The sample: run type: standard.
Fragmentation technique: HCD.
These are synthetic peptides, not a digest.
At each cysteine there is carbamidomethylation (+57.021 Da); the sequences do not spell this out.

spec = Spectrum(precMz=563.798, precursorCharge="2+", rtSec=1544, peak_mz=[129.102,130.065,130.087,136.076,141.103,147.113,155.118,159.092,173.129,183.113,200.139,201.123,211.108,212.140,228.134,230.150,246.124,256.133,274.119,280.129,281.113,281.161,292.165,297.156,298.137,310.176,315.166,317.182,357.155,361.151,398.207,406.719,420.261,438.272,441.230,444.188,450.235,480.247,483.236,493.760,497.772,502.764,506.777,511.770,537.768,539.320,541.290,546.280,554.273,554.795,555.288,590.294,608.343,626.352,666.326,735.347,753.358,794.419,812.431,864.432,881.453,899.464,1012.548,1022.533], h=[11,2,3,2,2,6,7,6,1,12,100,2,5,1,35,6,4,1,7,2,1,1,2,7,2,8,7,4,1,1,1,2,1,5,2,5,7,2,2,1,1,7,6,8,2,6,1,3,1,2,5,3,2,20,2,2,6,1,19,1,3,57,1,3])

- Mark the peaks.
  {"y1 +K": 147.113, "y2 +Y": 310.176, "y3 +K": 438.272, "y4 +T": 539.320, "y5 +S": 626.352, "y6 +W": 812.431, "y6++": 406.719, "y7 +S": 899.464, "y7++": 450.235, "y8 +L": 1012.548, "y8++": 506.777, "b2 +NL": 228.134, "b3 +S": 315.166, "y1-H2O": 129.102, "y1-NH3": 130.087, "y2-H2O": 292.165, "y3-H2O": 420.261, "y5-H2O": 608.343, "y6-H2O": 794.419, "y6-NH3++": 398.207, "y7-H2O": 881.453, "y7-H2O++": 441.230, "y8-H2O++": 497.772, "b2-NH3": 211.108, "b3-H2O": 297.156, "b3-NH3": 298.137, "b4-H2O": 483.236, "a2": 200.139, "precursor-H2O++": 554.795, "precursor-NH3++": 555.288, "internal LS-CO": 173.129, "internal LS-H2O": 183.113, "internal LS": 201.123, "internal TK-H2O": 212.140, "internal TK": 230.150, "internal SW-CO": 246.124, "internal SW": 274.119, "internal STK": 317.182, "internal SWS": 361.151, "internal STKY": 480.247, "immonium Y": 136.076, "immonium W": 159.092}

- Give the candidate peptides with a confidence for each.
  NLSWSTKYK
Confidence in the match: 99%

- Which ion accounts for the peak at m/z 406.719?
  The m/z 406.719 peak is y6++, meaning the last 6 residues (WSTKYK), charge 2+.

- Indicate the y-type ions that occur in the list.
  y1, y2, y3, y4, y5, y6, y7 and y8.

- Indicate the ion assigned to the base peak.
  mz=200.139; ion=a2; description=the first 2 residues (NL), charge 1+, minus CO